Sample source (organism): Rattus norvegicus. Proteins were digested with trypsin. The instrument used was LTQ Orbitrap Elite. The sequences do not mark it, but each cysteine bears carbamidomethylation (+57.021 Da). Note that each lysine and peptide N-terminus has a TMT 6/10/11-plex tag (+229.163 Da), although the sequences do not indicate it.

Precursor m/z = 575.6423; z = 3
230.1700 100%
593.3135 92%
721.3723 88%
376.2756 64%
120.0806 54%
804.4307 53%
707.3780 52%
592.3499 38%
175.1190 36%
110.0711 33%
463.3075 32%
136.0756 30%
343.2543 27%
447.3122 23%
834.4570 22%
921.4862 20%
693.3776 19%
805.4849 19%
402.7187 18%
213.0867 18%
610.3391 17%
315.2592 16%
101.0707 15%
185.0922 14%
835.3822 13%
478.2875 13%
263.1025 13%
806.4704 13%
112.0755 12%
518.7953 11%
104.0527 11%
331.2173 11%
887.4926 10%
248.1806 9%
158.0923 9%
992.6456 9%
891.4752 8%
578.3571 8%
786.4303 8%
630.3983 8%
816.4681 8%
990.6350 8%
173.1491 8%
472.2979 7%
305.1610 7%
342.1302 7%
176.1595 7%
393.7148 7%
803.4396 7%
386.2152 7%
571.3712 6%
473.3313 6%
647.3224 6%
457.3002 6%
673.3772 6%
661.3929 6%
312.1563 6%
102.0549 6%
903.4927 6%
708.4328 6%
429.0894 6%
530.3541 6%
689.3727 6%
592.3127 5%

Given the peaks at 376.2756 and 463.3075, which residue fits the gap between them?
It works out to 87.0319, which fits serine (S) (residue mass 87.0320).

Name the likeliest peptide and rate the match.
TFDQLSPDESK
Assignment confidence: 0.99

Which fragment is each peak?
imm Q at 101.0707 | imm E at 102.0549 | imm F at 120.0806 | int. SP at 185.0922 | int. PD at 213.0867 | cleaved tag at 230.1700 | int. FD at 263.1025 | b1 at 331.2173 | int. PDE at 342.1302 | y1 at 376.2756 | y5-H2O 2+ at 393.7148 | y5 2+ at 402.7187 | y2 at 463.3075 | b2 at 478.2875 | y3 at 592.3499 | b3 at 593.3135 | y4-H2O at 689.3727 | a4 at 693.3776 | y4 at 707.3780 | b4 at 721.3723 | y5 at 804.4307 | b5 at 834.4570 | b6 at 921.4862

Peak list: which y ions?
y1, y2, y3, y4 and y5.